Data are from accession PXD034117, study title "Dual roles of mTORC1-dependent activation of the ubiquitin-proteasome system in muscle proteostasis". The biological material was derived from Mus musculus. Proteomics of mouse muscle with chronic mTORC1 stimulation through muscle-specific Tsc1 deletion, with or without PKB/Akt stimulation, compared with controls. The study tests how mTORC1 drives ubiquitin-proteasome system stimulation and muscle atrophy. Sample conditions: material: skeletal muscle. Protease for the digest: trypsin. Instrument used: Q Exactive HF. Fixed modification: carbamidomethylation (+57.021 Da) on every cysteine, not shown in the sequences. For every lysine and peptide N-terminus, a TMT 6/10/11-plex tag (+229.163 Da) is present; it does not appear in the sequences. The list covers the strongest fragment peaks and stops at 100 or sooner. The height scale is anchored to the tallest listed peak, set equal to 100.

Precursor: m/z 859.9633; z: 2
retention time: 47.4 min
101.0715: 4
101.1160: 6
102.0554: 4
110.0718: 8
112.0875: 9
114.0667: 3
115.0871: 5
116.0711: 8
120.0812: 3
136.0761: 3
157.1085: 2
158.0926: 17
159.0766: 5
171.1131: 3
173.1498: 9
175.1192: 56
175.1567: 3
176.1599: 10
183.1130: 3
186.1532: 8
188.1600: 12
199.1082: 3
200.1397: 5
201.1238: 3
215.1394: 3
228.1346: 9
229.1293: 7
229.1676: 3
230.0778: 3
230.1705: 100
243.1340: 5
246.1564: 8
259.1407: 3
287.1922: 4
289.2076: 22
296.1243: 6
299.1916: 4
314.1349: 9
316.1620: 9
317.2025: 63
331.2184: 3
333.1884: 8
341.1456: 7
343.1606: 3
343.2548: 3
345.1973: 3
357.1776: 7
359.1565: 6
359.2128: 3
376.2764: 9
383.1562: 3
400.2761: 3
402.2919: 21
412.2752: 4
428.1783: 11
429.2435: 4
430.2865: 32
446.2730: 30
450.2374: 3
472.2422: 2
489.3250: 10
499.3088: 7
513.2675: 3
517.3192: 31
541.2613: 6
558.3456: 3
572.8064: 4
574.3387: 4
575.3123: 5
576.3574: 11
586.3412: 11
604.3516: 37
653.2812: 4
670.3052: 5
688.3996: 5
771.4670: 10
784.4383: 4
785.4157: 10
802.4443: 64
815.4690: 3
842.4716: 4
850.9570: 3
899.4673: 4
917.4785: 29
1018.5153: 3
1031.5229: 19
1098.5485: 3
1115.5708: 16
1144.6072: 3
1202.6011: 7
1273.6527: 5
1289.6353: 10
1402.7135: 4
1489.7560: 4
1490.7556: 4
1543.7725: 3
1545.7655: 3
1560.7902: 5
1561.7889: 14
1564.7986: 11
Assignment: SLSSPTDNLELSAR - 99%
Modified residues: only the fixed ones
Molecular formula: C69[13C]4H124N19[15N]O27
Calculated mass: 1717.9049 Da
Mass error: +4.1 ppm
Intensity explained: 78%
Backbone bonds with an ion: 13 of 13
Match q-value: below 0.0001
Species: Mus musculus
Observed mass: 1717.912 Da
Fragment ions: intact tag 230.1705, b6 802.4443, b1 317.2025, y1 175.1192, b4 604.3516, b2 430.2865, b3 517.3192, y4 446.2730, b7 917.4785, a1 289.2076, a2 402.2919, b8 1031.5229, y1-NH3 158.0926, y10 1115.5708, b4-H2O 586.3412, a4 576.3574, PTDN internal 428.1783, y12 1289.6353, y7-NH3 785.4157, a3 489.3250, NL internal 228.1346, PTD internal 314.1349, y3-NH3 316.1620, Imm-R-NH3 112.0875, y2 246.1564, y3 333.1884, y2-NH3 229.1293, b3-H2O 499.3088, y11 1202.6011, NLE internal 357.1776, PTD-H2O internal 296.1243, PTDNL internal 541.2613, PTDNLE internal 670.3052, y5 575.3123, LE internal 243.1340, NL-CO internal 200.1397, y6 688.3996, SA internal 159.0766, b10 1273.6527, y4-NH3 429.2435, b6-H2O 784.4383, b2-H2O 412.2752, y13 1402.7135, Imm-E 102.0554, b7-H2O 899.4673, DN internal 230.0778, y8-H2O++ 450.2374, b9 1144.6072, y9 1018.5153, LS-H2O internal 183.1130, DNL internal 343.1606, PT internal 199.1082, LS internal 201.1238, y10-NH3 1098.5485, precursor-H2O++ 850.9570, LE-CO internal 215.1394, PT-CO internal 171.1131, y1-H2O 157.1085